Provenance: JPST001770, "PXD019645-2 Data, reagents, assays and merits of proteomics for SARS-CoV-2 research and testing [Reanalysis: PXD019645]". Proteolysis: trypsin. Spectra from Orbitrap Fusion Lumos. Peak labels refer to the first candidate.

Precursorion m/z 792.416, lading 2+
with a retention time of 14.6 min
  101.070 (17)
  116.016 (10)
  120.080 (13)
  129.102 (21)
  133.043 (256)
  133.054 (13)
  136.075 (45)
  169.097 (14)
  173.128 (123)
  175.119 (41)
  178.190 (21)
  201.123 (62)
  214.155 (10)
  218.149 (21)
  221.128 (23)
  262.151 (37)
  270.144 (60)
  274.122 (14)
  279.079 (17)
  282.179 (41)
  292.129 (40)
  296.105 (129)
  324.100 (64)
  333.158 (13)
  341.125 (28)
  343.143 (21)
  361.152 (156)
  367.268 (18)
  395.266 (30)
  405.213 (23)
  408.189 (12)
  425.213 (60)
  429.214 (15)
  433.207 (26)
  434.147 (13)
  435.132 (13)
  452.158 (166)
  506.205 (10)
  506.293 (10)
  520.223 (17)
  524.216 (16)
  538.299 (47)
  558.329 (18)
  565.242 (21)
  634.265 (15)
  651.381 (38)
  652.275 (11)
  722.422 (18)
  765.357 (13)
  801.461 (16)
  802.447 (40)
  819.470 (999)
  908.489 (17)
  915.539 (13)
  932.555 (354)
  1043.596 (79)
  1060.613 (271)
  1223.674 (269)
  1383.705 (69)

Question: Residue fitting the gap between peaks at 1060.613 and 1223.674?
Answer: The step is 163.061; tyrosine (Y) has residue mass 163.063 and matches it.

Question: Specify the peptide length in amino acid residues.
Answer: 13 amino acid residues.

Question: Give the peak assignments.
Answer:
175.119,y1 +R
262.151,y2 +S
425.213,y3 +Y
538.299,y4 +L
651.381,y5 +L
722.422,y6 +A
819.470,y7 +P
932.555,y8 +L
1060.613,y9 +Q
1223.674,y10 +Y
1383.705,y11 +C[Carbamidomethyl]
201.123,b2 +SL
361.152,b3 +C[Carbamidomethyl]
524.216,b4 +Y
652.275,b5 +Q
765.357,b6 +L
408.189,y3-NH3
801.461,y7-H2O
802.447,y7-NH3
343.143,b3-H2O
506.205,b4-H2O
634.265,b5-H2O
173.128,a2
333.158,a3
169.097,int. PA
274.122,int. LC[Carbamidomethyl]
282.179,int. LPA
292.129,int. YQ
296.105,int. C[Carbamidomethyl]Y-CO
324.100,int. C[Carbamidomethyl]Y
395.266,int. LPAL
405.213,int. YQL
452.158,int. C[Carbamidomethyl]YQ
558.329,int. PALLY
565.242,int. LC[Carbamidomethyl]YQ
101.070,immonium Q
133.043,immonium C(cam)
136.075,immonium Y

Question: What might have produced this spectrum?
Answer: SLC[Carbamidomethyl]YQLPALLYSR - very high

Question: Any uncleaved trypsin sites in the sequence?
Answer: Missed sites: 0.

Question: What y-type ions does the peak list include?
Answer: y1, y2, y3, y4, y5, y6, y7, y8, y9, y10 and y11.